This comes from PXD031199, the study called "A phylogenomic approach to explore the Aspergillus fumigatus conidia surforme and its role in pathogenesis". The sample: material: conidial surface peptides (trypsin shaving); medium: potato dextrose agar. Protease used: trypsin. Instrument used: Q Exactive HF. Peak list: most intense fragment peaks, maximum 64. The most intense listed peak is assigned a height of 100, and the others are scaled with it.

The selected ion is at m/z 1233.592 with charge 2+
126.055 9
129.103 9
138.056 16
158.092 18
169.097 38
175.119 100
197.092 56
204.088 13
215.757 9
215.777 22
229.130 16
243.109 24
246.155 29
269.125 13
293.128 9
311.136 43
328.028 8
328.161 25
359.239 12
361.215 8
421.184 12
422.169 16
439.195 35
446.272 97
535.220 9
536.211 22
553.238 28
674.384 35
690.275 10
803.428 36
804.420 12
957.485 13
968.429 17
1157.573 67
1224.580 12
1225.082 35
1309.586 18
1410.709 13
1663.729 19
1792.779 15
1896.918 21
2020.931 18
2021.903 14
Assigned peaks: y1 (175.12), y4 (446.27), y10 (1157.57), b2 (197.09), b3 (311.14), a2 (169.10), y7 (803.43), y6 (674.38), b4 (439.20), p-NH3++ (1225.08), y2 (246.16), b5 (553.24), NQ internal (243.11), b5-NH3 (536.21), y17-NH3 (1896.92), b15 (1663.73), b12 (1309.59), y1-NH3 (158.09), b18 (2020.93), b9 (968.43), b4-NH3 (422.17), y2-NH3 (229.13), b16 (1792.78), NPG internal (269.13), y17++ (957.49), y12-NH3 (1410.71), p-H2O++ (1224.58), y3 (359.24), b4-H2O (421.18), b7-NH3 (690.28), b3-H2O (293.13), b1 (126.06), b5-H2O (535.22)
First choice: [Formyl]-PANQNPGNFANRPQEEVESIAR
Match confidence: 0.85
Other candidates: -
Mods: formylation on the N-terminus
Molecular formula: C103H160N34O37
Backbone bonds with an ion: 13 of 21
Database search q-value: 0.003